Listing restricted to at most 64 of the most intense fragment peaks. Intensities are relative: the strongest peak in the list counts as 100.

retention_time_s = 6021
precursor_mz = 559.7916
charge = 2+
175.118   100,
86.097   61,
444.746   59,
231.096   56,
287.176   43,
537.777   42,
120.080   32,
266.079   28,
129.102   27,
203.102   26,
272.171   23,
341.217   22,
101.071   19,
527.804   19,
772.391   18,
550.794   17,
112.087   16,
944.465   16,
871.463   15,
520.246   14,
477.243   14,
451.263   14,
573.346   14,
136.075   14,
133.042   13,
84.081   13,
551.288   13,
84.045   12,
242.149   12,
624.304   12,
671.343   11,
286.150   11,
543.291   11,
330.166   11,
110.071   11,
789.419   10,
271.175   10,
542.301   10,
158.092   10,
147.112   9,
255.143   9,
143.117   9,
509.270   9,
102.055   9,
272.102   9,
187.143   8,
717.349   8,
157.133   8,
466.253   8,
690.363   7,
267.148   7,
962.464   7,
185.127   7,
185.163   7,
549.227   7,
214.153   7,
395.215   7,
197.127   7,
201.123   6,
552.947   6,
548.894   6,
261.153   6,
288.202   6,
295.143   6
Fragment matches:
- y1 +R, 175.118
- y4 +ELR, 573.346
- y4(2+), 287.176
- y6 +TD, 789.419
- y6(2+), 395.215
- y7(2+) +V, 444.746
- y8(2+) +E, 509.270
- b2 +TE, 231.096
- b3 +V, 330.166
- b8, 944.465
- y1-NH3, 158.092
- y5-NH3, 671.343
- y6-NH3, 772.391
- y7-NH3, 871.463
- a2, 203.102
- internal-VT, 201.123
- imm(E-H2O), 84.045
- imm(L/I), 86.097
- imm(E), 102.055
- imm(R-NH3), 112.087
ID: TEVTDELRR, probable
Modified residues: none | Formula: C45H79N15O18 | Precursor error: -3.7 ppm | Intensity explained: 48% | Bond coverage: 5 of 8 | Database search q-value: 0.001 | Termini: one end was not made by the enzyme

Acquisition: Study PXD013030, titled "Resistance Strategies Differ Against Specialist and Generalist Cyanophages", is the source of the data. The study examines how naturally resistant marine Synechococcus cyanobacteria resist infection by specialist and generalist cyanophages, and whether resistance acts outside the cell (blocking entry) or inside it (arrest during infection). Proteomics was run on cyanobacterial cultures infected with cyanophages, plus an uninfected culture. Experimental condition: organism: Synechococcus; treatment: cyanophage infection. Digestion enzyme: trypsin. Recorded with HCD fragmentation (instrument: Q Exactive).